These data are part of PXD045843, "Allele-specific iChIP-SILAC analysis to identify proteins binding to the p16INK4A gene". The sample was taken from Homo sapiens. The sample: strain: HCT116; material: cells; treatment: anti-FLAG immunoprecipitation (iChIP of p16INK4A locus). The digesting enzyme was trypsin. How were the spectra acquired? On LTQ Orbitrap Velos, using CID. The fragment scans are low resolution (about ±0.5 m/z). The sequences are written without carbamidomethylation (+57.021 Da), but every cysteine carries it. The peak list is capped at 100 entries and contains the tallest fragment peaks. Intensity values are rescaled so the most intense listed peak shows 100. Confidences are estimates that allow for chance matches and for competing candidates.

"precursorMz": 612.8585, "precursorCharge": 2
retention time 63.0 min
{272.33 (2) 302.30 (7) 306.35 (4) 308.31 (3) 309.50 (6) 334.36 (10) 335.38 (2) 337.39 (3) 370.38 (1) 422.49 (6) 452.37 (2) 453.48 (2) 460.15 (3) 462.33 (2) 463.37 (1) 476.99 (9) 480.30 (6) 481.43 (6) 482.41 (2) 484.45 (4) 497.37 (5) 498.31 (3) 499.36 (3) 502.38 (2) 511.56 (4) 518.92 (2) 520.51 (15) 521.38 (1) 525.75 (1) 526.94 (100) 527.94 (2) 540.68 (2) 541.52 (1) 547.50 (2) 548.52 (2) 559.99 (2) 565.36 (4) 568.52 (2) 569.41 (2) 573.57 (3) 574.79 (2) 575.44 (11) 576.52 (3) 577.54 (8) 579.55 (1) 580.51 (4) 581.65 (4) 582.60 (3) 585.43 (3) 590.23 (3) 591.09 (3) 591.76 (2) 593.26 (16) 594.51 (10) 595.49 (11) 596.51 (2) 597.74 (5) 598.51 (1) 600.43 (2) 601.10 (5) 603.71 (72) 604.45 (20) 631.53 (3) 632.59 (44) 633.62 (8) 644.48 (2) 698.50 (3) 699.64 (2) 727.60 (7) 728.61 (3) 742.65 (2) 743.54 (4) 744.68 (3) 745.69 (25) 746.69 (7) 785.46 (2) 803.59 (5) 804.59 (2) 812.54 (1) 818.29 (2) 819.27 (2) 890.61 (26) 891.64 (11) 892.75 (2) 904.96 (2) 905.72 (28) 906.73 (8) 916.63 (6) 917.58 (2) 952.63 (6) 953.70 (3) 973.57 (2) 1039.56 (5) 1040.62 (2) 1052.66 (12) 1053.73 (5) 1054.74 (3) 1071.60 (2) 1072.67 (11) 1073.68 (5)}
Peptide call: ATFCLPILGVK[Label:13C(6)]
Probability correct: 99%
Elemental formula: C51[13C]6H95N13O14S
Calculated mass: 1223.7043 Da
Error: -1.5 ppm
Matched intensity: 60%
Bond coverage: 8 of 10
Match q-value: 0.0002
Neutral mass: 1223.702 Da
Peak labels:
526.94: y9 2+
603.71: prec-H2O 2+
632.59: y6
905.72: y8
745.69: y7
593.26: b5
1052.66: y9
575.44: b5-H2O
1072.67: b10
577.54: y10 2+
633.62: y6 M+1
906.73: y8 M+1
727.60: y7-H2O
302.30: b3-H2O
746.69: y7 M+1
916.63: b8
309.50: y3
480.30: b4
422.49: y4
1073.68: b10 M+1
1053.73: y9 M+1
803.59: b7
565.36: a5
576.52: b5-H2O M+1
462.33: b4-H2O
452.37: a4
785.46: b7-H2O
917.58: b8 M+1
804.59: b7 M+1